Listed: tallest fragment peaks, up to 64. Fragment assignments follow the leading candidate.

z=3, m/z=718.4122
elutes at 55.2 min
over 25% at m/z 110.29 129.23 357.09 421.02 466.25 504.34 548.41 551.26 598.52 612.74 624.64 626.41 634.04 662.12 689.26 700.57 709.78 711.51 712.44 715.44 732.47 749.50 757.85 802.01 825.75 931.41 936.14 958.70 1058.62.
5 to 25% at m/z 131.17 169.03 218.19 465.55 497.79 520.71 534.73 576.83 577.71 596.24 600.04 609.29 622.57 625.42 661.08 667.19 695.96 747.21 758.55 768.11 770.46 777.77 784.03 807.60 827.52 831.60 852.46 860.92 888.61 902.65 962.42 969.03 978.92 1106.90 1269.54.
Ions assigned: y2 +AK (218.19); y6 (504.34); y8 +LD (732.47); y9 +V (831.60); y10 +A (902.65); y12 +GV (1058.62); y13^2+ +H (598.52); y14^2+ +A (634.04); y18^2+ (802.01); b10 (958.70); b11^2+ +H (548.41); b12^2+ +G (576.83); b13^2+ +V (626.41); b14^2+ +A (662.12); b15^2+ +V (711.51); b16^2+ +L (768.11); b17^2+ +D (825.75); b18^2+ +A (860.92); b20^3+ +GG (612.74); b21^2+ +T (969.03); y1-H2O (129.23); y8-NH3 (715.44); Imm-H (110.29)
Plausible peptides:
1. ARLPLPAPAAHGVAVLDAGGTAK - secure
Elemental formula: C96H161N29O27
Precursor error: +1.4 ppm
Explained intensity: 48%
Cleavages seen: 13 of 22
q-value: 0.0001
Neutral mass: 2152.215 Da
Residues the ladder does not order: A1-L5, P6-A9, A22-K23

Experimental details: Sampled organism(s): Methylorubrum extorquens PA1. The sample: strain: PA1; material: bacterial cells; setting: in planta (Arabidopsis thaliana phyllosphere). The sample was digested using trypsin. Run on Orbitrap Fusion, fragmented with HCD. Fragments were measured at unit resolution, so match them within 0.5 m/z.